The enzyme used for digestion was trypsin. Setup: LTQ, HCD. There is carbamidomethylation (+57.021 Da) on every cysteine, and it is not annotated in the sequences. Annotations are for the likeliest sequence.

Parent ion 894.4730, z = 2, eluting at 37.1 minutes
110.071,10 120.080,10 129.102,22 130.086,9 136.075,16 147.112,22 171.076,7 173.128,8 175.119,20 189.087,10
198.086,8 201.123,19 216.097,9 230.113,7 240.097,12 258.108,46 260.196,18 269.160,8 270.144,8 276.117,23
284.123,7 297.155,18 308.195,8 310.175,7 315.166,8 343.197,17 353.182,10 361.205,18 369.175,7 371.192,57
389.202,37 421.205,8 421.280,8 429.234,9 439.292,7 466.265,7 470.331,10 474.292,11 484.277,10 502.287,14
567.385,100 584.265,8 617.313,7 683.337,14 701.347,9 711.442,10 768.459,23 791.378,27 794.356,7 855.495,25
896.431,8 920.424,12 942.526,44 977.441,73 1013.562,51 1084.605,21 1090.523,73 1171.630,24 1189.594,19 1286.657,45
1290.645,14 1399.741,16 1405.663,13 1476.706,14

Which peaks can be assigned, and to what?
129.102 [y1-H2O+] | 130.086 [y1-NH3+] | 147.112 [y1+] | 171.076 [b2-H2O+] | 173.128 [internal SL-CO] | 189.087 [b2+] | 201.123 [internal SL] | 230.113 [internal SAA] | 258.108 [b3-H2O+] | 260.196 [y2+] | 276.117 [b3+] | 308.195 [internal PPI] | 361.205 [a4+] | 371.192 [b4-H2O+] | 389.202 [b4+] | 421.280 [internal PPIL] | 429.234 [internal SLID] | 470.331 [y4+] | 474.292 [a5+] | 484.277 [b5-H2O+] | 502.287 [b5+] | 567.385 [y5+] | 617.313 [b6+] | 711.442 [y7+] | 768.459 [y8+] | 855.495 [y9+] | 942.526 [y10+] | 1013.562 [y11+] | 1084.605 [y12+] | 1171.630 [y13+] | 1286.657 [y14+] | 1399.741 [y15+]

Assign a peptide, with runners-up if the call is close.
TSSLIDSAASSGGSPPILK
Est. probability: 0.99